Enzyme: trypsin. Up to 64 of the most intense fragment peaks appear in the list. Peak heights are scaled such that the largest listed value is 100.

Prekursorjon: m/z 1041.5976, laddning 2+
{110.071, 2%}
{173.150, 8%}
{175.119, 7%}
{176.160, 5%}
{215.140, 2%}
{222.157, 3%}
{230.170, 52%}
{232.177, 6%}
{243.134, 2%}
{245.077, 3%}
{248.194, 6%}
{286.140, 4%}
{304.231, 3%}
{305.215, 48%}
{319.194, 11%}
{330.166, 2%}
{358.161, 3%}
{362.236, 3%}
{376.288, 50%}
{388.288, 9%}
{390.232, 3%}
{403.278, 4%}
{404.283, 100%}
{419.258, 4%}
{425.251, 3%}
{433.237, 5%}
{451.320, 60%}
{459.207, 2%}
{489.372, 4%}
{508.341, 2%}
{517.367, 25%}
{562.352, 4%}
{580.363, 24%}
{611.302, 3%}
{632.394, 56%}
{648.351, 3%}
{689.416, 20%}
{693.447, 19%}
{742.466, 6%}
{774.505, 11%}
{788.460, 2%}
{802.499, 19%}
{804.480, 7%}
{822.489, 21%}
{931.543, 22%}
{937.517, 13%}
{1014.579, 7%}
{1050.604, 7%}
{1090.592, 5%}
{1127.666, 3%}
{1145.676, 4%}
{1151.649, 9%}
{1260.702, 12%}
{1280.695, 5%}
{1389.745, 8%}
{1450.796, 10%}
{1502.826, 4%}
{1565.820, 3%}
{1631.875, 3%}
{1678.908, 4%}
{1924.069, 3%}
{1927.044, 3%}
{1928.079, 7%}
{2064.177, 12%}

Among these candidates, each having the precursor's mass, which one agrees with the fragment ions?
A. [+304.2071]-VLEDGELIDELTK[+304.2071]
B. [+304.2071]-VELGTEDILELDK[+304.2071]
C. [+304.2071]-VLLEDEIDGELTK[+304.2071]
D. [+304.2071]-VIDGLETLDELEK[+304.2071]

D.

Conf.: confident, 99%
Annotated peaks:
451.320 y1+
580.363 y2+
693.447 y3+
822.489 y4+
937.517 y5+
1050.604 y6+
1151.649 y7+
1280.695 y8+
1450.796 y10+
1565.820 y11+
1678.908 y12+
404.283 b1+
517.367 b2+
632.394 b3+
689.416 b4+
802.499 b5+
931.543 b6+
1145.676 b8+
1260.702 b9+
1389.745 b10+
1502.826 b11+
1631.875 b12+
562.352 y2-H2O+
804.480 y4-H2O+
1014.579 b7-H2O+
1127.666 b8-H2O+
376.288 a1+
489.372 a2+
774.505 a5+
215.140 internal TL
243.134 internal LE
245.077 internal DE
286.140 internal IDG
330.166 internal TLD
358.161 internal LDE
459.207 internal ETLD
305.215 intact tag